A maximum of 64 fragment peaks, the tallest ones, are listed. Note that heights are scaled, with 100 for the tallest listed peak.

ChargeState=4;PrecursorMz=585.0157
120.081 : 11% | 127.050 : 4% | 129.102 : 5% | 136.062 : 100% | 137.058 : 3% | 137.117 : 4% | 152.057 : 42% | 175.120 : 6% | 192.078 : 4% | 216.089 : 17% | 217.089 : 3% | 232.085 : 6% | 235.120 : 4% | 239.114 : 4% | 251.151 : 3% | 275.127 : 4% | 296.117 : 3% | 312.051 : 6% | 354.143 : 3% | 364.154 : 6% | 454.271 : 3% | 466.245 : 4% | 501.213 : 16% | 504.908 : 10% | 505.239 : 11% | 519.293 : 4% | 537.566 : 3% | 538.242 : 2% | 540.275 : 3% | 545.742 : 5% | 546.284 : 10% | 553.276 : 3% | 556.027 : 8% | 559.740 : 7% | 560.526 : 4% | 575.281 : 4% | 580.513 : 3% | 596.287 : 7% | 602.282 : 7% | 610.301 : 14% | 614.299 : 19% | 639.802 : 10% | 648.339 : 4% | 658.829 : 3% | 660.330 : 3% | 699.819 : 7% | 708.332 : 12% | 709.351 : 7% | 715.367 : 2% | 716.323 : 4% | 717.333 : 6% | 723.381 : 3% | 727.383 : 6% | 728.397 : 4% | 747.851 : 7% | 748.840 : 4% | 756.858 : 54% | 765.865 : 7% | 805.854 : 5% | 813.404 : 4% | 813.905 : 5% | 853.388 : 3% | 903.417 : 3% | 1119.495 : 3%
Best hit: HTDFLLPHERAS[+79.9663]QDGSGFSR
Confidence: confident
Next best: none
Mods: phosphorylation on S12
Calculated monoisotopic mass: 2336.0335 Da
Mass error: +0.1 ppm
Share of listed intensity explained: 38%
Bond coverage: 10 of 19
Protein: Zinc finger protein 318 (ZNF318, Q5VUA4)
Location: 490-509
Organism: Homo sapiens
Measured neutral mass: 2336.034 Da
Marked peaks:
- 120.081: imm F
- 175.120: y1
- 239.114: b2
- 354.143: b3
- 364.154: internal TDF
- 466.245: y4
- 501.213: b4
- 537.566: y14+++
- 553.276: y5
- 560.526: precursor-H3PO4++++
- 575.281: y11-H3PO4++
- 580.513: precursor-H2O++++
- 596.287: b5-H2O
- 610.301: y6
- 614.299: b5
- 639.802: y12-H3PO4++
- 708.332: y13-H3PO4++
- 727.383: b6
- 728.397: b6 iso1
- 756.858: y14-H3PO4++
- 805.854: y14++
- 813.404: y15-H3PO4++
- 813.905: y15-H3PO4++ iso1
- 853.388: y8

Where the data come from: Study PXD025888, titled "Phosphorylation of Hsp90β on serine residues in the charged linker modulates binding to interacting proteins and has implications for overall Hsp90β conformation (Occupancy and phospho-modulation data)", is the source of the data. The sample was sourced from Homo sapiens. The measurements were made on Orbitrap Fusion.